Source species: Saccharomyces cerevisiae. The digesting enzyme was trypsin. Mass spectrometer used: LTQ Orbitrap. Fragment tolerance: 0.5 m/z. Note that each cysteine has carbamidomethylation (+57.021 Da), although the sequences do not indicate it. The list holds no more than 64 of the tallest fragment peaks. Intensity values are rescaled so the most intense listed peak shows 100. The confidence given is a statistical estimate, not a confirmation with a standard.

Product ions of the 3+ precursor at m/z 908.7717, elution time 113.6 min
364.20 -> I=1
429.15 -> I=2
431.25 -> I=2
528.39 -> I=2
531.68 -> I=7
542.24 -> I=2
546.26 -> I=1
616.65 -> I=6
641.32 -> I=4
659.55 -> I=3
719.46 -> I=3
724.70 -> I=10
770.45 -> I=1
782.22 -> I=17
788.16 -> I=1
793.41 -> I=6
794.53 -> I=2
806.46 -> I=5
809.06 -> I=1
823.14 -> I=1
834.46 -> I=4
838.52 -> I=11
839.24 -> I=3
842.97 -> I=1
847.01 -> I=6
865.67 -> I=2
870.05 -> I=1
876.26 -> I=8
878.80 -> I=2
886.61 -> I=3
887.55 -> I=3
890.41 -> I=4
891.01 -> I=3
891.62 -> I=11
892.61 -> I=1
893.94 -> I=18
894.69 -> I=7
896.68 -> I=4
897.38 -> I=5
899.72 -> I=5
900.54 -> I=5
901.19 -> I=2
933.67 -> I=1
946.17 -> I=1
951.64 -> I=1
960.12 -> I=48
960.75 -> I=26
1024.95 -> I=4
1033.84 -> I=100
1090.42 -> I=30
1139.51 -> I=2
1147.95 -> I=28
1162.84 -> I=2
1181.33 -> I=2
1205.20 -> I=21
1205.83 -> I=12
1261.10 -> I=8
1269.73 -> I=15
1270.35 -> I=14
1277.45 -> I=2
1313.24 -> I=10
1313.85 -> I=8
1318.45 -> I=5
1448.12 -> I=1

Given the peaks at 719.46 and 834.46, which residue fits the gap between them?
The gap equals 115.00 and corresponds to aspartate (D), which has a residue mass of 115.03.

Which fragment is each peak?
719.46 (y6), 834.46 (y7 +D), 724.70 (y13^2+), 782.22 (y14^2+ +D), 838.52 (y15^2+ +L), 960.12 (y17^2+ +DQ), 1033.84 (y18^2+ +F), 1090.42 (y19^2+ +L), 1147.95 (y20^2+ +D), 1205.20 (y21^2+ +D), 1269.73 (y22^2+ +E), 847.01 (y22^3+), 1313.24 (y23^2+ +S), 806.46 (b7), 896.68 (b16^2+), 1181.33 (b21^2+), 641.32 (b6-H2O), 893.94 (y16-NH3^2+ or y16-H2O^2+)

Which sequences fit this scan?
VSEDDLFDQLDSEGIKVDEIICGK
Confidence in the match: 99%

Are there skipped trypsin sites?
Missed cleavage count: 1; located after K16.